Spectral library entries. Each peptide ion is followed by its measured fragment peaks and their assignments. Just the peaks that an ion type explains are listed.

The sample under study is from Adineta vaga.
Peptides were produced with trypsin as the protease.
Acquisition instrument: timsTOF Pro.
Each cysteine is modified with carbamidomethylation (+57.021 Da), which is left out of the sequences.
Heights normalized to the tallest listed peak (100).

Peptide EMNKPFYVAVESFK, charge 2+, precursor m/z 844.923
243.147   17 [internal NK]
381.214   27 [y3]
485.222   18 [b4-H2O]
503.233   25 [b4]
510.257   35 [y4]
593.812   21 [y10²⁺]
680.367   53 [y6]
714.880   38 [y12²⁺]
779.426   23 [y7]
780.398   19 [y13²⁺]
835.917   100 [parent-H2O²⁺]
942.486   44 [y8]
1009.489   16 [b8]
1089.563   23 [y9]
1179.591   16 [b10]
1186.618   90 [y10]
Confidence: 0.99

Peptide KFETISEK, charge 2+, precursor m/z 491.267
258.146   9 [y2-H2O]
276.155   14 [y2]
345.177   10 [y3-H2O]
360.156   10 [internal FET-H2O]
363.189   52 [y3]
378.168   13 [internal FET]
405.213   5 [b3]
476.274   16 [y4]
482.755   30 [parent-NH3²⁺]
483.258   31 [parent-NH3²⁺ M+1]
488.254   7 [b4-H2O]
489.237   8 [b4-NH3]
506.263   8 [b4]
559.310   9 [y5-H2O]
577.316   41 [y5]
591.353   15 [a5]
619.343   12 [b5]
688.359   34 [b6-H2O]
706.362   88 [y6]
706.384   7 [b6]
817.411   7 [b7-H2O]
818.394   5 [b7-NH3]
835.418   22 [b7]
853.432   100 [y7]
Confidence: 0.99

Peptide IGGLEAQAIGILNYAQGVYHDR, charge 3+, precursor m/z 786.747
313.225   25 [a4]
341.220   26 [b4]
590.269   91 [y4]
668.322   30 [y11²⁺]
740.394   32 [b8]
746.358   100 [y6]
753.376   47 [y13²⁺]
874.420   51 [y7]
909.472   50 [y16²⁺]
910.509   22 [b10]
944.994   49 [y17²⁺]
945.456   96 [y8]
1023.583   27 [b11]
1108.517   39 [y9]
1123.070   27 [y21²⁺]
1222.566   28 [y10]
Confidence: 0.99

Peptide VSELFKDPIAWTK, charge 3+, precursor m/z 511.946
358.213   13 [y6²⁺]
434.239   9 [y3]
504.280   13 [internal LFKD]
505.277   44 [y4]
553.315   12 [y9²⁺]
600.835   11 [y10-H2O²⁺]
609.845   20 [y10²⁺]
618.359   25 [y5]
665.368   12 [y11-H2O²⁺]
674.373   7 [y11²⁺]
697.405   9 [y6-H2O]
708.877   7 [y12-H2O²⁺]
715.418   100 [y6]
717.890   66 [y12²⁺]
812.434   8 [y7-H2O]
830.438   34 [y7]
958.540   16 [y8]
Confidence: 0.99

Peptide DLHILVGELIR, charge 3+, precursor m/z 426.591
227.175   17 [internal IL]
251.152   22 [internal LH]
366.178   51 [b3]
384.263   9 [y3-NH3]
401.285   18 [y3]
451.262   9 [a4]
479.261   54 [b4]
569.337   13 [y5-H2O]
587.352   100 [y5]
592.342   17 [b5]
686.419   7 [y6]
748.430   10 [b7]
Confidence: 0.99